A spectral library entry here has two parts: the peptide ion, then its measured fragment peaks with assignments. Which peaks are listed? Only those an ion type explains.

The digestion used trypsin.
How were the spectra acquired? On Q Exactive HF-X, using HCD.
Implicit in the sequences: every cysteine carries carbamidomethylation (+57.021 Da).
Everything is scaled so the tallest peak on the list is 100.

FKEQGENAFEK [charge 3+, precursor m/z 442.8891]
129.104 ... 100 = y1-H2O+
120.083 ... 58 = imm(F)
608.321 ... 35 = y5+
147.115 ... 24 = y1+
130.089 ... 13 = y1-NH3+
258.148 ... 12 = y2-H2O+
102.057 ... 11 = imm(E)
494.269 ... 11 = y4+
423.230 ... 10 = y3+
590.295 ... 7 = b5+
276.172 ... 7 = b2+
591.290 ... 5 = y5-NH3+
101.073 ... 4 = imm(Q)
573.275 ... 4 = b5-NH3+
Probability: 99%

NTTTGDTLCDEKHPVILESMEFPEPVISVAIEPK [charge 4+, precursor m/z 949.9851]
120.083 ... 100 = imm(F)
1052.650 ... 93 = y10+
227.106 ... 65 = internal-PE
526.828 ... 63 = y10++
1186.565 ... 57 = b21++
1278.747 ... 48 = y12+
639.878 ... 39 = y12++
856.526 ... 35 = y8+
199.111 ... 30 = internal-PE-CO
244.169 ... 29 = y2+
197.131 ... 29 = internal-PV
743.440 ... 29 = y7+
1260.096 ... 28 = b22++
169.136 ... 25 = internal-PV-CO
216.101 ... 23 = b2+
557.337 ... 16 = y5+
713.413 ... 16 = y13++
1056.515 ... 13 = b19++
1181.695 ... 12 = y11+
1113.527 ... 12 = b20-NH3++
188.106 ... 12 = a2+
355.203 ... 11 = y3-H2O+
310.217 ... 11 = internal-PVI
1047.515 ... 10 = b19-H2O++
102.057 ... 10 = imm(E)
1048.001 ... 10 = b19-NH3++
1251.592 ... 10 = b22-H2O++ isotope
400.186 ... 10 = b4-H2O+
374.175 ... 9 = internal-EFP
373.214 ... 9 = y3+
1113.030 ... 8 = b20-H2O++
423.229 ... 8 = internal-PEPV
656.406 ... 8 = y6+
104.054 ... 7 = imm(M)
1013.001 ... 7 = b18++
486.298 ... 7 = y4+
590.252 ... 6 = b6+
129.104 ... 6 = y1-H2O+
891.936 ... 6 = b16++
1177.555 ... 5 = b21-H2O++
147.115 ... 5 = y1+
567.356 ... 5 = internal-PVISVA
955.593 ... 5 = y9+
786.373 ... 5 = b8-H2O+
1251.090 ... 5 = b22-H2O++
Probability: 99%

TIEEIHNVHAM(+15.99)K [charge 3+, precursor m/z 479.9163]
187.147 ... 100 = a2+
129.104 ... 33 = y1-H2O+
147.115 ... 23 = y1+
110.073 ... 22 = imm(H)
612.306 ... 21 = y10++
130.088 ... 14 = y1-NH3+
215.142 ... 13 = b2+
603.295 ... 12 = y10-H2O++
580.304 ... 11 = y10-CH4SO++
426.718 ... 8 = y7++
365.190 ... 7 = y3+
715.364 ... 6 = y6+
294.153 ... 6 = y2+
698.343 ... 5 = y6-NH3+
483.261 ... 5 = y8++
852.430 ... 4 = y7+
451.259 ... 4 = y8-CH4SO++
394.718 ... 4 = y7-CH4SO++
102.057 ... 4 = imm(E)
548.285 ... 4 = y9++ isotope
547.778 ... 4 = y9++
502.253 ... 4 = y4+
Probability: 99%

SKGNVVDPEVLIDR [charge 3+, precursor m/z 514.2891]
516.322 ... 100 = y4+
615.391 ... 75 = y5+
403.236 ... 63 = y3+
700.371 ... 54 = b7+
175.122 ... 51 = y1+
841.492 ... 44 = y7+
486.274 ... 43 = b5+
421.250 ... 42 = y7++
926.472 ... 36 = b9+
744.435 ... 23 = y6+
585.345 ... 18 = b6+
199.111 ... 18 = b2-NH3+
290.149 ... 16 = y2+
956.513 ... 13 = y8+
726.424 ... 12 = y6-H2O+
271.143 ... 11 = internal-GNV
102.057 ... 11 = imm(E)
326.175 ... 10 = internal-PEV
273.123 ... 9 = y2-NH3+
412.242 ... 9 = y7-H2O++
Probability: 99%